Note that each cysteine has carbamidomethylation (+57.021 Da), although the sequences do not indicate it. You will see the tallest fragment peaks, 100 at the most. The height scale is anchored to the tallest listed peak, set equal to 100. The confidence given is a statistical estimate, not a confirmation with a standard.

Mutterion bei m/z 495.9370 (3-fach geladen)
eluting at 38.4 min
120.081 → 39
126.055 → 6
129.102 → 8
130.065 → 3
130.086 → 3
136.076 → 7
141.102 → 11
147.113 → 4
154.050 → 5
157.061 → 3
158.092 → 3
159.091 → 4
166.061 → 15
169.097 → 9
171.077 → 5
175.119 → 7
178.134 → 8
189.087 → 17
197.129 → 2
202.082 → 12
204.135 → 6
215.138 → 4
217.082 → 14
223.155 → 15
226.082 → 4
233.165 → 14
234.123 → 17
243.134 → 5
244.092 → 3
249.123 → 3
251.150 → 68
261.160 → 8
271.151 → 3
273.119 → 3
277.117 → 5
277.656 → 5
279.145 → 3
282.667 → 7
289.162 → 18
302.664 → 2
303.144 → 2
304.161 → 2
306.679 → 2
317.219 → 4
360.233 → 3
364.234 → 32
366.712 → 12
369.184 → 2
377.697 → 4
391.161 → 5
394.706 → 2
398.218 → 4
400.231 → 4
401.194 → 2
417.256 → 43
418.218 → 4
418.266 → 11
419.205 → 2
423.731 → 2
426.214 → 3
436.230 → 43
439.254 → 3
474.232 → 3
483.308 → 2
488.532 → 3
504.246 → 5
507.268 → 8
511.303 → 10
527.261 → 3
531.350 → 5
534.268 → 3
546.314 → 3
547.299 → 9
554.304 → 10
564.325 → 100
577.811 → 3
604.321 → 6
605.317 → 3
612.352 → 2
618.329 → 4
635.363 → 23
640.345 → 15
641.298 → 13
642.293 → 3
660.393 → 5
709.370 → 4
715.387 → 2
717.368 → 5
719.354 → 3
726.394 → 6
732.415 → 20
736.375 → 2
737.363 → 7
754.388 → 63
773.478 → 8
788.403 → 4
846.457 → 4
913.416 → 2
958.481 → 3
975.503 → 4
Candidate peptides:
1. LHLFENPAFGGRK: firm, 99%
Modified residues: none
Monoisotopic mass: 1484.7888 Da
Mass error: +0.2 ppm
Explained intensity: 64%
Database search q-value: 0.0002
Peaks accounted for: y1 (147.11) | y3 (360.23) | y4 (417.26) | y5 (564.33) | y5^2 (282.67) | y6 (635.36) | y7 (732.42) | y7^2 (366.71) | y8 (846.46) | y8^2 (423.73) | y9 (975.50) | y11^2 (618.33) | b2 (251.15) | b3 (364.23) | b4 (511.30) | b5 (640.35) | b6 (754.39) | b6^2 (377.70) | y1-H2O (129.10) | y1-NH3 (130.09) | y4-NH3 (400.23) | y5-NH3 (547.30) | y7-NH3 (715.39) | y9-NH3 (958.48) | b6-H2O (736.38) | b6-NH3 (737.36) | b6-NH3^2 (369.18) | a2 (223.16) | a4 (483.31) | a5 (612.35) | a6 (726.39) | int PA-CO (141.10) | int PA (169.10) | int EN-H2O (226.08) | int LF-CO (233.17) | int EN (244.09) | int FE-CO (249.12) | int LF (261.16) | int GGR (271.15) | int FE (277.12) | int FEN (391.16) | int HLF (398.22) | int FGGR (418.22) | int LFEN (504.25) | int HLFE (527.26) | imm F (120.08)

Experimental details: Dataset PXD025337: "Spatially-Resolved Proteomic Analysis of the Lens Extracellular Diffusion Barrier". Sample species: Bos taurus. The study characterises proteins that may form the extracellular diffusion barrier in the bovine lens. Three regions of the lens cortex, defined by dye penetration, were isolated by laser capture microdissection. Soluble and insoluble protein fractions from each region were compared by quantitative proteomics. Sample details: material: lens cortex (laser capture microdissected). Protease for the digest: trypsin. Setup: Q Exactive Plus, HCD.